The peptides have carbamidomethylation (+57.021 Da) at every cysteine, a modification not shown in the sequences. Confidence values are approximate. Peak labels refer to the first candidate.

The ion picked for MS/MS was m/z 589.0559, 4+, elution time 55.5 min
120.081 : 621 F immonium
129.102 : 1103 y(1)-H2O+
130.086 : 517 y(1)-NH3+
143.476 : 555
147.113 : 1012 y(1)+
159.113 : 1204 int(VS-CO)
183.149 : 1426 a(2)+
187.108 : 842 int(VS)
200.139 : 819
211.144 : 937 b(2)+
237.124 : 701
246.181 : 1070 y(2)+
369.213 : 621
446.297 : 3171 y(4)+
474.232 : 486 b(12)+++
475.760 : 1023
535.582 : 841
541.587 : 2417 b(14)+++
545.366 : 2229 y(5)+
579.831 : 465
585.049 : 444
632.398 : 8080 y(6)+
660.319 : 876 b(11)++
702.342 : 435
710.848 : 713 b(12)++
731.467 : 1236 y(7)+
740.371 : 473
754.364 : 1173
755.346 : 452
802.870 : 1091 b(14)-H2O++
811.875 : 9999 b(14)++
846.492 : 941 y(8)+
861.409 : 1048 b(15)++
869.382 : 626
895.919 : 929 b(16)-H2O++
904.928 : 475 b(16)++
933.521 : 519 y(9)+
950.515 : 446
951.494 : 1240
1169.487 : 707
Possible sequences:
#1 (+26.02)-IADKNADDRFFTSDVSVSLVK - 0.85
Mods: an acetaldehyde adduct on the N-terminus
Monoisotopic mass: 2352.1961 Da
Error: -0.7 ppm
Matched intensity: 80%
Species: Caenorhabditis elegans
Residues whose order the peaks leave open: I1-A2, D3-F11, S18-L19

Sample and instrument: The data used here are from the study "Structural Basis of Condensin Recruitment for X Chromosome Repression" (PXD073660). Species: Caenorhabditis elegans. Digested with trypsin. These spectra were measured on Orbitrap Ascend.